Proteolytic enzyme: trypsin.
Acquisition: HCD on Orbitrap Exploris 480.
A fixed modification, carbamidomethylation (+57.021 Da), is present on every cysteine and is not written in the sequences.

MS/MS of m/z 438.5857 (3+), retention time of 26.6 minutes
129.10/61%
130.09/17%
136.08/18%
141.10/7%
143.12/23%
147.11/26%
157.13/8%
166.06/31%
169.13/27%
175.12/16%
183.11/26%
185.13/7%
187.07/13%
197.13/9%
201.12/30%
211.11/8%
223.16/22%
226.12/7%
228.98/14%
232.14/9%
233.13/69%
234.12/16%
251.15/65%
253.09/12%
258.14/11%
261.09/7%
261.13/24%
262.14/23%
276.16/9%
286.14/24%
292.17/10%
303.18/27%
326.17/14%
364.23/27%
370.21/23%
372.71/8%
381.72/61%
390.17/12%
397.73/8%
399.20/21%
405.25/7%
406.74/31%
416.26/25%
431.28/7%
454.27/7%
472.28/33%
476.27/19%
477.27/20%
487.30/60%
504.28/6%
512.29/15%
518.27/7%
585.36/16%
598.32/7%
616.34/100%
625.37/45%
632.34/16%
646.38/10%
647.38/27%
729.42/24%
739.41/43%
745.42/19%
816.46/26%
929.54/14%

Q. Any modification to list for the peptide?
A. The answer is no.

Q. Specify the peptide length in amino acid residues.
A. Number of residues: 12.

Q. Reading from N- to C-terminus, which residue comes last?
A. K (lysine).

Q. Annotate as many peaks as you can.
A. 147.11 is y1 | 504.28 is y4 | 632.34 is y5 | 745.42 is y6 | 816.46 is y7 | 929.54 is y8 | 286.14 is b3 | 130.09 is y1-NH3 | 129.10 is a2 | 258.14 is a3

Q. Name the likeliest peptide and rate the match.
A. VGEVLAIQDNKK
P(correct): 0.99
Close rivals: none close
Probable second peptide in the scan: M[Oxidation]LEALAGR (2+, m/z 438.73): 175.12 is y1 | 232.14 is y2 | 261.13 is b2 | 303.18 is y3 | 390.17 is b3 | 487.30 is y5 | 616.34 is y6 | 729.42 is y7